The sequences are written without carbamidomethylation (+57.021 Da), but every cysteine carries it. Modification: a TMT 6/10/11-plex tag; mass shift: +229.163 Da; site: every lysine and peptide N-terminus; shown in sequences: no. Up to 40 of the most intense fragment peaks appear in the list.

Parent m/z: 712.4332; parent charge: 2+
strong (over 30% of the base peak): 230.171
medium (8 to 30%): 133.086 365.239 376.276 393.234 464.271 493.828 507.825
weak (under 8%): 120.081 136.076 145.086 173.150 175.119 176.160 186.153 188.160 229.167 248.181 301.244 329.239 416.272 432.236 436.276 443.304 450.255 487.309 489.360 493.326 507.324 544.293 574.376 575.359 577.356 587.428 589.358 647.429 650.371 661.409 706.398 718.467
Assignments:
  376.28 y1 +K
  489.36 y2 +I
  647.43 y4 +GT
  718.47 y5 +A
  393.23 b1 +Y
  464.27 b2 +A
  577.36 b3 +I
  706.40 b4 +E
  365.24 a1
  436.28 a2
  136.08 imm Y
  230.17 whole tag
Match: YAIEAGTIK, probability 0.99
PTMs: only the fixed ones; Calculated monoisotopic mass: 1422.8488 Da; Mass error: +2.1 ppm; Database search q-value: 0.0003; Residues the ladder does not order: G6-T7

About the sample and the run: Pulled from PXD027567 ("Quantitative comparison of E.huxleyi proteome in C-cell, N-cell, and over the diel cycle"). Species of origin: Emiliania huxleyi. Protease used: trypsin. MS/MS on Q Exactive HF, fragmentation by HCD.